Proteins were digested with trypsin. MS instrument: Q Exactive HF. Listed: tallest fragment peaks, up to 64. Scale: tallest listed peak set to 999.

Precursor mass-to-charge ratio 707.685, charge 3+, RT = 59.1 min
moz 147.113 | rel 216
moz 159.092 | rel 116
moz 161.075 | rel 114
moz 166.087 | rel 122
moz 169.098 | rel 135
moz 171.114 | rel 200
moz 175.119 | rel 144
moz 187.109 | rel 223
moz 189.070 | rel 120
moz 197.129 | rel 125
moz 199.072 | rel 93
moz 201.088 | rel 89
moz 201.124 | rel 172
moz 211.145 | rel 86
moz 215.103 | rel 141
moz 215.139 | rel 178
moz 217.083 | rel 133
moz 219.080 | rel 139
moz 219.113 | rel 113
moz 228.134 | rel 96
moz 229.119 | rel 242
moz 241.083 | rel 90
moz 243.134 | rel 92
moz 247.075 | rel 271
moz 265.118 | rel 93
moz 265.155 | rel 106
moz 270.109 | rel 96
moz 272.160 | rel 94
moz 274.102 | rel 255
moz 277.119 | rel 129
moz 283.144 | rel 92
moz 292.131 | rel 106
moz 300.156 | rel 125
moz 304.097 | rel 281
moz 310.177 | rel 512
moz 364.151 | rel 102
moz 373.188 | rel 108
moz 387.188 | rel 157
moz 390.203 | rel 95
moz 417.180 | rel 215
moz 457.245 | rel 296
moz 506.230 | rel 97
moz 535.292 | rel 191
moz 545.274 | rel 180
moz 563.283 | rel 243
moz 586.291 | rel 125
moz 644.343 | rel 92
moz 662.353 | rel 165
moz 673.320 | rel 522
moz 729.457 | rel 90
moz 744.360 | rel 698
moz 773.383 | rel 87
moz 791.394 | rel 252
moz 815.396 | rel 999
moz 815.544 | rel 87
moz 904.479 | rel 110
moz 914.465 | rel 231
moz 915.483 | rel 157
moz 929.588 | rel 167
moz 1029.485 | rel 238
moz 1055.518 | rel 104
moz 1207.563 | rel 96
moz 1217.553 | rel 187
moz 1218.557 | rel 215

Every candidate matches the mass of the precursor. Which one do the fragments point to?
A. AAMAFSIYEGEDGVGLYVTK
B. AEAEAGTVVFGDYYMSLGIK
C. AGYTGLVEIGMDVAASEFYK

Answer: C, AGYTGLVEIGMDVAASEFYK. Matching b and y ions: 2 for A, 3 for B and 16 for C.

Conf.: 0.99
Fragment ions:
147.11: y1
161.08: internal GM-CO
171.11: internal GL
187.11: internal DV-CO
189.07: internal GM
199.07: internal SE-H2O
201.12: internal VE-CO
215.10: internal DV
215.14: internal EI-CO
217.08: internal SE
219.08: internal MD-CO
229.12: internal VE
243.13: internal EI
247.08: internal MD
265.12: internal YT
272.16: internal TGL
277.12: internal EF
292.13: b3
300.16: internal EIG
304.10: internal GMD
310.18: y2
364.15: internal SEF
417.18: internal IGMD
457.25: y3
535.29: a6
545.27: b6-H2O
563.28: b6
586.29: y4
644.34: b7-H2O
662.35: b7
673.32: y5
744.36: y6
773.38: b8-H2O
791.39: b8
815.40: y7
904.48: b9
914.47: y8
1029.49: y9
1207.56: b12
1217.55: y11
1218.56: y11 iso1